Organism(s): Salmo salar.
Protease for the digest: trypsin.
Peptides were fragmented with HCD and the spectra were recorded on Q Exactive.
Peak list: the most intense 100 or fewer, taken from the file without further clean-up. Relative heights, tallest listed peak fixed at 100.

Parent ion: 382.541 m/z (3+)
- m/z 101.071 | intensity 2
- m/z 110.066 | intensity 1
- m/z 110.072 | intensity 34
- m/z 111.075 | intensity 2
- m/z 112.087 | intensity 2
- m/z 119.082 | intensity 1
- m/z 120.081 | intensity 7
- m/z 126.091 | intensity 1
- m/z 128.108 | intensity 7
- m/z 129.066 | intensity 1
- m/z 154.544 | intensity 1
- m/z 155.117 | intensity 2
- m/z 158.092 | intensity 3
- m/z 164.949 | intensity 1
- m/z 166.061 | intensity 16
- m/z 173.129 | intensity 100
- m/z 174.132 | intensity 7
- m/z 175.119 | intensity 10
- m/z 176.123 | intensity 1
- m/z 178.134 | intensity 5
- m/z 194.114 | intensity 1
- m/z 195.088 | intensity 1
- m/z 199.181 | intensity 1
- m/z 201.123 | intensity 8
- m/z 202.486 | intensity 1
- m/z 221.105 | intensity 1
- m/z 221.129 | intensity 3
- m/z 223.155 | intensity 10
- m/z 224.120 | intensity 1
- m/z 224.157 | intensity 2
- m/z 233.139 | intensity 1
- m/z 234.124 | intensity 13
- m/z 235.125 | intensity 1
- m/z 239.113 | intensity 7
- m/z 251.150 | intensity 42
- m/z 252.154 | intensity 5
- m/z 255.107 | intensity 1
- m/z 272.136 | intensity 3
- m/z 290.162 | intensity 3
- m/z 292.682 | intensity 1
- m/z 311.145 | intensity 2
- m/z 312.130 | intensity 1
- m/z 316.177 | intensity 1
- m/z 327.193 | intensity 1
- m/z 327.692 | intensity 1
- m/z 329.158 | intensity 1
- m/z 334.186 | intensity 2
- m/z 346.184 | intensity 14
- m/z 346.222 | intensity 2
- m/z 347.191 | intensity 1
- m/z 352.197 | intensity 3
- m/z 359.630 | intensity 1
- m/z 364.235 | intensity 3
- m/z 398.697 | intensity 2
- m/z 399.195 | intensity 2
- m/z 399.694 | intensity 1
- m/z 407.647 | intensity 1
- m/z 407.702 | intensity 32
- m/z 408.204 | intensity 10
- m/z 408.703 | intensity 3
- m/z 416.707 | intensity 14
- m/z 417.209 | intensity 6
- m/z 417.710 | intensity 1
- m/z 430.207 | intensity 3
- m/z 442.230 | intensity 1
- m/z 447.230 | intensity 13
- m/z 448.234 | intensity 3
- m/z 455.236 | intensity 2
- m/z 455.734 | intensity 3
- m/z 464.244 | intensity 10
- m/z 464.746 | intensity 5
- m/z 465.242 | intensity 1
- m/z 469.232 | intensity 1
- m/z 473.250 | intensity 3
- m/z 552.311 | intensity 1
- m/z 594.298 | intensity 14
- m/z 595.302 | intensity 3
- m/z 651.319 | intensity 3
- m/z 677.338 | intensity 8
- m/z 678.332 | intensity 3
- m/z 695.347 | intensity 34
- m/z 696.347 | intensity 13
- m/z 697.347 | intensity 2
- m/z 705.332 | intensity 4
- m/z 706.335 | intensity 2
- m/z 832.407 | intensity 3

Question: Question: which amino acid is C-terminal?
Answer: Arginine, written R.

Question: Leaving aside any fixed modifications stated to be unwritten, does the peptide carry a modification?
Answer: No modification to report.

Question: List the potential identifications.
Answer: SLLHTFTGNR, probability 0.99

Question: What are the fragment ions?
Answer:
110.072	imm. H
111.075	imm. H 13C
112.087	imm. R-NH3
120.081	imm. F
158.092	y1-NH3
173.129	a2
174.132	a2 13C
175.119	y1
176.123	y1 13C
201.123	b2
221.105	int. HT-H2O
223.155	int. LH-CO
224.120	y4 2+
224.157	int. LH-CO 13C
239.113	int. HT
251.150	int. LH
252.154	int. LH 13C
272.136	y2-NH3
329.158	y3-NH3
334.186	int. LHT-H2O
346.184	y3
352.197	int. LHT
364.235	int. LLH
407.702	y7-H2O 2+
408.204	y7-H2O 2+ 13C
408.703	y7-H2O 2+ 13C2
416.707	y7 2+
417.209	y7 2+ 13C
417.710	y7 2+ 13C2
430.207	y4-NH3
447.230	y4
448.234	y4 13C
464.244	y8-H2O 2+
464.746	y8-H2O 2+ 13C
473.250	y8 2+
552.311	b5
594.298	y5
595.302	y5 13C
677.338	y6-H2O
695.347	y6
696.347	y6 13C
697.347	y6 13C2
832.407	y7

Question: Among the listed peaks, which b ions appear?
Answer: b2 and b5.

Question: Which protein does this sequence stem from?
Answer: Leucine-rich repeat-containing protein DDB_G0290503 isoform X1 (LOC106569441, A0ABM3CUI0), residues 2279 to 2288.